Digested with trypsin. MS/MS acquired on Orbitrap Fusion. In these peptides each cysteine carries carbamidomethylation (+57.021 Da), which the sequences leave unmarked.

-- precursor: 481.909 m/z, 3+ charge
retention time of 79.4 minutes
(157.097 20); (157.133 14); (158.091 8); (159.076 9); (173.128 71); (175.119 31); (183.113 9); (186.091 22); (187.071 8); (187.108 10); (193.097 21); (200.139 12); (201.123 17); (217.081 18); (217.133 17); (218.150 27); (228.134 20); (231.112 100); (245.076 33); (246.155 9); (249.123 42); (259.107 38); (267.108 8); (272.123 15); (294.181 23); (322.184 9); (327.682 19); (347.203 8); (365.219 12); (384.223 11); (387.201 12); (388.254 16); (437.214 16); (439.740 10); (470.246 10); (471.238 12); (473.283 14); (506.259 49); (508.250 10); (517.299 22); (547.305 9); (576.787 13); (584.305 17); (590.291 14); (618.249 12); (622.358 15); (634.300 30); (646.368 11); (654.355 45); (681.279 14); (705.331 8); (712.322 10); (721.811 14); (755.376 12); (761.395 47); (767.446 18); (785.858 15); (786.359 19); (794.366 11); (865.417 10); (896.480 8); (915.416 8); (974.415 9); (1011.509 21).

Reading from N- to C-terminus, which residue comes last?
It is lysine (K).

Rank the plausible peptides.
EFGVDELHEGIAK, probability 99%

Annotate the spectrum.
506.259 y9 2+, 654.355 y6, 249.123 a2, 259.107 b2-H2O, 218.150 y2, 517.299 y5, 1011.509 y9, 327.682 y6 2+, 767.446 y7, 201.123 y2-NH3, 584.305 y11 2+, 388.254 y4, 437.214 internal LHEG, 272.123 internal GVD, 200.139 y2-H2O, 384.223 y7 2+, 439.740 y8-H2O 2+, 896.480 y8

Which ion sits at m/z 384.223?
At m/z 384.223: y7 2+, corresponding to the last 7 residues (LHEGIAK), charge 2+.

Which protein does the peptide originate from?
Amidohydrolase family protein (SPO2468, Q5LQM0, Ruegeria pomeroyi), residues 44 to 56.

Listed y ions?
y2, y4, y5, y6, y7, y8, y9 and y11.

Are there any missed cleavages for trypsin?
It has none.